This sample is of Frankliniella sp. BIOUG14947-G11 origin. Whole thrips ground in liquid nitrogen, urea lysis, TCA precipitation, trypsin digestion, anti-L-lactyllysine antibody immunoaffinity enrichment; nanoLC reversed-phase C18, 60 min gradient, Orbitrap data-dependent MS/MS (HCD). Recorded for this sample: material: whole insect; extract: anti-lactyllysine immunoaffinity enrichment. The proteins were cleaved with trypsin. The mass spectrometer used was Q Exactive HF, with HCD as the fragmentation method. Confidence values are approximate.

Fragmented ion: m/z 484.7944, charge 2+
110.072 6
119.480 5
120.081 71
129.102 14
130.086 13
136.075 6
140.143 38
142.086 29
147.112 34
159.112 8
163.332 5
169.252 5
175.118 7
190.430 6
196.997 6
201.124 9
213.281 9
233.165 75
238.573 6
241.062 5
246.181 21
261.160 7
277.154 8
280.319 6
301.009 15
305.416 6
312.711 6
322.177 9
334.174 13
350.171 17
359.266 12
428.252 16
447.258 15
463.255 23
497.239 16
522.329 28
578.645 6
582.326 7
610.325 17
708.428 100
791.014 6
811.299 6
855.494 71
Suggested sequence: LFK[+58.0055]YLVK (likely)
Precursor neutral mass: 967.574 Da
Peak annotations: 120.081 [imm F], 129.102 [y1-H2O], 130.086 [y1-NH3], 136.075 [imm Y], 147.112 [y1], 233.165 [a2], 246.181 [y2], 261.160 [b2], 277.154 [internal YL], 322.177 [internal K[+58.0055]Y-CO], 334.174 [internal FK[+58.0055]], 350.171 [internal K[+58.0055]Y], 359.266 [y3], 428.252 [y6++], 447.258 [b3], 463.255 [internal K[+58.0055]YL], 497.239 [internal FK[+58.0055]Y], 522.329 [y4], 582.326 [a4], 610.325 [b4], 708.428 [y5], 855.494 [y6]